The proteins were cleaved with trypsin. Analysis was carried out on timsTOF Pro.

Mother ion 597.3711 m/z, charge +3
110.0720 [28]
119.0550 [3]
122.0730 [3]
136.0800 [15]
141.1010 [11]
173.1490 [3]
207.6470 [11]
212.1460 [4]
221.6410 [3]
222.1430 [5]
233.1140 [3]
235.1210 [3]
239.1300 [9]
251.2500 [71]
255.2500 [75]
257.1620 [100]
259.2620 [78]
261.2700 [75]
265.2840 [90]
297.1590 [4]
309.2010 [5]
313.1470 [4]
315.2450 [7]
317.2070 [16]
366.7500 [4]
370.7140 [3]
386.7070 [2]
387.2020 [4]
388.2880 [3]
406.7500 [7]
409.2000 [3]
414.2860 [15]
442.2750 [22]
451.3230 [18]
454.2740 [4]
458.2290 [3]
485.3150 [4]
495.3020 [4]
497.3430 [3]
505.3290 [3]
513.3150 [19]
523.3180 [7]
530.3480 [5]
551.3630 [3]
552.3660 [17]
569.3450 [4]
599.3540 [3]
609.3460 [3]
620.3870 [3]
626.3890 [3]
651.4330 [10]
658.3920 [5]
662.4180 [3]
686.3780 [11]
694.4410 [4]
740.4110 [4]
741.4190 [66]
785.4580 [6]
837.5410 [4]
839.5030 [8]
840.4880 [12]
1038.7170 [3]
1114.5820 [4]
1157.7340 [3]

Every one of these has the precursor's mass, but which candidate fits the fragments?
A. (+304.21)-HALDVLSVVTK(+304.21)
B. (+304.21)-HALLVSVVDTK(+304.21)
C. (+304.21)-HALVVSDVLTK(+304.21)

It is A, (+304.21)-HALDVLSVVTK(+304.21). Matching the b and y ions to the spectrum gives 11 for A, 7 for B and 7 for C.

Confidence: 99%
Identified fragments:
ion	m/z
b2 2+	257.16
b4	741.42
imm(H)	110.07
b1	442.28
b2	513.32
y1	451.32
y2	552.37
a1	414.29
b5	840.49
y3	651.43
b2-H2O	495.30
y5	837.54
a2	485.32
y4-H2O 2+	366.75
b3	626.39
b1 2+	221.64